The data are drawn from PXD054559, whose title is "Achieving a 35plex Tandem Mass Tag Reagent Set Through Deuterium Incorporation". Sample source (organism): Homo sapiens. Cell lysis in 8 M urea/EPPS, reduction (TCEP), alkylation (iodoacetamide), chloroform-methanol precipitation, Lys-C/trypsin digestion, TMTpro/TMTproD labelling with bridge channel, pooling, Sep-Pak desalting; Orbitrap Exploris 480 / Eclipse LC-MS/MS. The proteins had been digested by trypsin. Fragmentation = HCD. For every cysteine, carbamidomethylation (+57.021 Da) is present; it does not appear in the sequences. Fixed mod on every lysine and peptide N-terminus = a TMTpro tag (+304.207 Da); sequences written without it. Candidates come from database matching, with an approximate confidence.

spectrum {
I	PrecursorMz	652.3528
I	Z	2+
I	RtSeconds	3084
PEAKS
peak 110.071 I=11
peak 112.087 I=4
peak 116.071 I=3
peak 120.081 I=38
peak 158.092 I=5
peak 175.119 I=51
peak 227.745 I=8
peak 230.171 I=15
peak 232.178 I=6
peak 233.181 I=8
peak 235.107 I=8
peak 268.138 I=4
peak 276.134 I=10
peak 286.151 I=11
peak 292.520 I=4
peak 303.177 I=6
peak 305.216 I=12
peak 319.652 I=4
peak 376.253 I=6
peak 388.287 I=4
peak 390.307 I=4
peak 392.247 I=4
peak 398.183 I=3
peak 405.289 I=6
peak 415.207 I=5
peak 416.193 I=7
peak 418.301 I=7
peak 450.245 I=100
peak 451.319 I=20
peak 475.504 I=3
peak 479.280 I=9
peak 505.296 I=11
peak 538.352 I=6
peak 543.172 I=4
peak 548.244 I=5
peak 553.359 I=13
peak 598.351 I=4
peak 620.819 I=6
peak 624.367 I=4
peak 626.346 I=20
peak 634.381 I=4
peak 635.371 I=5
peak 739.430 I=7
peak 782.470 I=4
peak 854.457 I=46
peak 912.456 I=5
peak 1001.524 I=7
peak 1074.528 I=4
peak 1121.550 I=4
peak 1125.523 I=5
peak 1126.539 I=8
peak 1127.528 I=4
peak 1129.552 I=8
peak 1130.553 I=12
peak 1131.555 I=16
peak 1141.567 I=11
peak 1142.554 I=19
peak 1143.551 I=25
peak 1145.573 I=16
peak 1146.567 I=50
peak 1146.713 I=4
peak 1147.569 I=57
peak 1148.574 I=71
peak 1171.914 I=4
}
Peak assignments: 175.119 y1 +R | 303.177 y2 +Q | 450.245 y3 +F | 912.456 y7 | 392.247 b1 +S | 479.280 b2 +S | 626.346 b3 +F | 739.430 b4 +L | 854.457 b5 +D | 1001.524 b6 +F | 158.092 y1-NH3 | 286.151 y2-NH3 | 548.244 y4-NH3 | 598.351 a3 | 112.087 immonium R-NH3 | 120.081 immonium F | 305.216 tag ion
Assignment: SSFLDFQR
Posterior probability: 99%
Modifications: only the fixed ones | Chemical formula: C53[13C]7H91N13[15N]2O17 | Precursor mass error: +1.3 ppm | Intensity explained: 39% | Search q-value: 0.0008 | Protein match: Lebercilin (LCA5, Q86VQ0) | Measured neutral mass: 1302.691 Da | Residues whose order the peaks leave open: none